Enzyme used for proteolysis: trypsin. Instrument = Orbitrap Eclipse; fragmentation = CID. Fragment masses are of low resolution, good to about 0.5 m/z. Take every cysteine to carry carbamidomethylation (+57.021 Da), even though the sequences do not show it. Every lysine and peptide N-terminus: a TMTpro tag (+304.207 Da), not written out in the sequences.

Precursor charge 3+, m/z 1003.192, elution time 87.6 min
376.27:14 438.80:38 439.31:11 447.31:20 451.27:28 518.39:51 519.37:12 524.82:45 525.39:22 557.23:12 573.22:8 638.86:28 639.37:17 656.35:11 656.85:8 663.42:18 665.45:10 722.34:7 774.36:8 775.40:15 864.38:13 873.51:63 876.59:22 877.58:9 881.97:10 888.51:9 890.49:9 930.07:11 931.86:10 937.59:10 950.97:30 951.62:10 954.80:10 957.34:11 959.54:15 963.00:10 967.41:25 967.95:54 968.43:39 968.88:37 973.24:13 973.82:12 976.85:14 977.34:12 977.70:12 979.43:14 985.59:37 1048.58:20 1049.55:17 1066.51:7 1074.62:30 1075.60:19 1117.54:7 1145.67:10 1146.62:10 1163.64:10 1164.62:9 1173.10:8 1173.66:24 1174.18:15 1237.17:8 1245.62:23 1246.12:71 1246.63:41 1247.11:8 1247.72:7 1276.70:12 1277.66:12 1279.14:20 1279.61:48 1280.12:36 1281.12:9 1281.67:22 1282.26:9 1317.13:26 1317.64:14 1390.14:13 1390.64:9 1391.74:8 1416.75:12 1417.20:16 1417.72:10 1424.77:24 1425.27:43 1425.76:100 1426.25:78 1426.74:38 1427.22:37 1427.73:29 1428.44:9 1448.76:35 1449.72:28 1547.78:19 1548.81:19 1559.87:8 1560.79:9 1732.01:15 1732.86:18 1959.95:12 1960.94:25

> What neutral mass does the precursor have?
It comes to 3006.554 Da, via (m/z − 1.00728) × 3.

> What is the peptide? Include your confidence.
AAAPCLADATTLVGDLDGDGRPDK (confident, 99%)

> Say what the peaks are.
376.27 (b1), 438.80 (y5 2+), 447.31 (b2), 451.27 (y1), 518.39 (b3), 519.37 (b3 isotope), 524.82 (y7 2+), 638.86 (y9 2+), 663.42 (y3), 774.36 (y12 2+), 775.40 (b5), 876.59 (y5), 877.58 (y5 isotope), 888.51 (b6), 959.54 (b7), 967.95 (y16 2+), 1048.58 (y7), 1066.51 (b19 2+), 1074.62 (b8), 1075.60 (b8 isotope), 1145.67 (b9), 1163.64 (y8), 1164.62 (y8 isotope), 1173.10 (b21 2+), 1246.12 (y21 2+), 1246.63 (b10), 1276.70 (y9), 1277.66 (y9 isotope), 1279.61 (b23 2+), 1391.74 (y10), 1448.76 (y11), 1449.72 (y11 isotope), 1547.78 (y12), 1548.81 (y12 isotope), 1559.87 (b13), 1560.79 (b13 isotope), 1732.01 (b15), 1732.86 (b15 isotope), 1959.95 (b17)

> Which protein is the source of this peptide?
VCBS repeat-containing protein (KY5_8032c, A0A291QMH7), residues 47 to 70.

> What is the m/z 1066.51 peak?
Ion b19 2+ is the peak at m/z 1066.51: the first 19 residues (AAAPCLADATTLVGDLDGD), charge 2+.

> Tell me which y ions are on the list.
y1, y3, y5, y7, y8, y9, y10, y11, y12, y16 and y21.

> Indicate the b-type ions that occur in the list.
b1, b2, b3, b5, b6, b7, b8, b9, b10, b13, b15, b17, b19, b21 and b23.